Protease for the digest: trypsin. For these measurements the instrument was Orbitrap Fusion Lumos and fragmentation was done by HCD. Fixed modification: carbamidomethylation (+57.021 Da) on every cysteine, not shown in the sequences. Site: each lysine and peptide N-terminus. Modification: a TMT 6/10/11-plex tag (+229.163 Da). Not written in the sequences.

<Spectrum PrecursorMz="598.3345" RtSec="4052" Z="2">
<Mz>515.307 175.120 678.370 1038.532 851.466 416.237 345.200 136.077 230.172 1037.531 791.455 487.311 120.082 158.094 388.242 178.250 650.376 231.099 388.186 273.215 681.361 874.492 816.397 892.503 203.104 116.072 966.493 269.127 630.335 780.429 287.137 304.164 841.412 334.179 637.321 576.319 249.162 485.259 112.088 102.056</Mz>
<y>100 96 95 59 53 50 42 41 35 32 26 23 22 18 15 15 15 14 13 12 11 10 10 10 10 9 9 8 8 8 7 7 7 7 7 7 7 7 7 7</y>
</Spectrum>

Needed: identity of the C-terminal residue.
Arginine [R].

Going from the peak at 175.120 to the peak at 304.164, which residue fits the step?
Peak-to-peak difference 129.044; matches glutamate (E), residue mass 129.043.

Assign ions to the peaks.
y1 +R 175.120, y2 +E 304.164, y5 +YIT 681.361, y6 +V 780.429, y7 +A 851.466, b1 +D 345.200, b2 +A 416.237, b3 +V 515.307, b4 +Y 678.370, b5 +I 791.455, b6 +T 892.503, y1-17 158.094, y2-17 287.137, y3-17 388.186, b6-18 874.492, a2 388.242, a3 487.311, a4 650.376, internal TE-28 203.104, internal TE 231.099, internal AVY 334.179, E immonium 102.056, R-17 immonium 112.088, Y immonium 136.077, cleaved tag 230.172

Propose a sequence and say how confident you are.
DAVYITER (near certain)